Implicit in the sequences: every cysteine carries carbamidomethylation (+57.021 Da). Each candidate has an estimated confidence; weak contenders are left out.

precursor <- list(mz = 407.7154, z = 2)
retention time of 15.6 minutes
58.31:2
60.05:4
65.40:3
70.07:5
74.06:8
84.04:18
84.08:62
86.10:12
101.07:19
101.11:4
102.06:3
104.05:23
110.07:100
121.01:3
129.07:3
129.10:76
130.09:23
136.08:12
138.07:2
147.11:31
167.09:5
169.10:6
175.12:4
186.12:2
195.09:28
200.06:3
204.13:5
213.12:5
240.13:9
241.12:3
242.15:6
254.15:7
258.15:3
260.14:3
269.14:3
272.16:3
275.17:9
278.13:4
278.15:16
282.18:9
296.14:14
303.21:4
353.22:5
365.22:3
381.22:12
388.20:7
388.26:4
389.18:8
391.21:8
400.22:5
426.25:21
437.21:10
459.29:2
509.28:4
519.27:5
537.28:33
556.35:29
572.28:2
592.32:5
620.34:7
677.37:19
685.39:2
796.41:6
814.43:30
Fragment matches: 147.11: y1 +K, 278.15: y2 +M, 620.34: y5 +TIQ, 677.37: y6 +G, 195.09: b2 +HG, 296.14: b3 +T, 537.28: b5 +IQ, 269.14: b5^2, 129.10: y1-H2O, 130.09: y1-NH3, 260.14: y2-H2O, 388.20: y3-H2O, 389.18: y3-NH3, 278.13: b3-H2O, 391.21: b4-H2O, 519.27: b5-H2O, 167.09: a2, 509.28: a5, 814.43: precursor, 242.15: IQ internal, 254.15: GTI-H2O internal, 272.16: GTI internal, 400.22: GTIQ internal, 74.06: imm T, 84.04: imm Q-NH3, 84.08: imm K-NH3, 86.10: imm L/I, 101.07: imm Q, 101.11: imm K, 104.05: imm M, 110.07: imm H
Ranking:
1) HGTIQMK (confidence 99%)
Calculated mass: 813.4167 Da
Matched intensity: 75%
Backbone bonds with an ion: 5 of 6
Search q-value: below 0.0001
From protein: Uncharacterized protein (FUT82_05430, A0A0B7GX56)
Probable second peptide in the scan: KEPALAGK, charge 2, m/z 407.24; its peaks: 204.13: y2, 258.15: b2, 275.17: y3, 388.26: y4, 459.29: y5, 556.35: y6, 685.39: y7

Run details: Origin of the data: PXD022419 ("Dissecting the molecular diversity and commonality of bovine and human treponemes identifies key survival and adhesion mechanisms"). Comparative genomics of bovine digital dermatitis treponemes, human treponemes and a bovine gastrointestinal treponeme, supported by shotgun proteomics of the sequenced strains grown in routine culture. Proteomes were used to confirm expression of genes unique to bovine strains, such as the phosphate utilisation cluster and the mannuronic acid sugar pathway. The enzyme used for digestion was trypsin. The instrument in this experiment was Q Exactive.